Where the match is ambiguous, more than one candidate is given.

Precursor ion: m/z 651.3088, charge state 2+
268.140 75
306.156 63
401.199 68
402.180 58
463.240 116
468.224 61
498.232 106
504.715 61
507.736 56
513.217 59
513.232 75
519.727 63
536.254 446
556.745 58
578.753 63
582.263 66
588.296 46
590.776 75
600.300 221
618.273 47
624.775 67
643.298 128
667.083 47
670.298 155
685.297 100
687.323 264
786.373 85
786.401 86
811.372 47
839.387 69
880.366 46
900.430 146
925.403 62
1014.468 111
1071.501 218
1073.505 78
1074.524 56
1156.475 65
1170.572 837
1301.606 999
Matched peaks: [(463.240, "y4"), (600.300, "y5 +H"), (687.323, "y6 +S"), (786.401, "y7 +V"), (900.430, "y8 +N"), (1014.468, "y9 +N"), (507.736, "y9++"), (1071.501, "y10 +G"), (536.254, "y10++"), (1170.572, "y11 +V"), (402.180, "b4"), (839.387, "b8"), (670.298, "y6-NH3"), (685.297, "b7-NH3"), (1301.606, "parent")]
Proposed peptide: MVGNNVSHAMNK
Confidence: 99%
PTMs: none; Formula: C52H88N18O17S2; Calculated mass: 1300.6016 Da; Error: +1.1 ppm; Backbone bonds with an ion: 8 of 11; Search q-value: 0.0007; Protein: Large ribosomal subunit protein bL28 (rpmB, A5F9Z1); Residues: 13-24; Species: Flavobacterium johnsoniae; Measured neutral mass: 1300.603 Da; Order not shown by the fragments: A9-K12

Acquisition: Organism: Flavobacterium johnsoniae. Experimental condition: medium: CYE medium. Digestion: trypsin. The peptides were measured on timsTOF Pro.